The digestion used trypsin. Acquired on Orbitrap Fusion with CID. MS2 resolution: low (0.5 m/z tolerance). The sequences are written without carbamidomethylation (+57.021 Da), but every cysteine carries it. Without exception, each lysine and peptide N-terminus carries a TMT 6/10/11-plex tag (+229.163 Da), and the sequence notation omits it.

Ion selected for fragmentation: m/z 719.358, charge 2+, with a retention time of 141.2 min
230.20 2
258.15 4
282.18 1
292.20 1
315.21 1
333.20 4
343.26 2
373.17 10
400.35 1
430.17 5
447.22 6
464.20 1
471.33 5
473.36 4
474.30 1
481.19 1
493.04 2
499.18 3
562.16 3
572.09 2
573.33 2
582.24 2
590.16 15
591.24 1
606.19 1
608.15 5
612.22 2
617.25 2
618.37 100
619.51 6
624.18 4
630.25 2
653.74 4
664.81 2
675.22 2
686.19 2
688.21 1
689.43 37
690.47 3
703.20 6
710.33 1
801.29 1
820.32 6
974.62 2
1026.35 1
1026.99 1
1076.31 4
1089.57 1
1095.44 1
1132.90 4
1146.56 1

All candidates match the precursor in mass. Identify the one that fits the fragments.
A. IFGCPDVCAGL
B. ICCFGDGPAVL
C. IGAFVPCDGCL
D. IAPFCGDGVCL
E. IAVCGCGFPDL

C fits best. Ion types: b and y; matched: 2 for A, 2 for B, 12 for C, 4 for D and 2 for E.

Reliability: 0.99
Labelled peaks: b4 at 618.37, a5 at 689.43, y4-NH3 at 447.22, y7 at 820.32, b4 isotope at 619.51, y6-H2O at 703.20, b3 at 471.33, y5 at 624.18, b1 at 343.26, b7 at 974.62, y4 at 464.20, b8 at 1089.57, b9 at 1146.56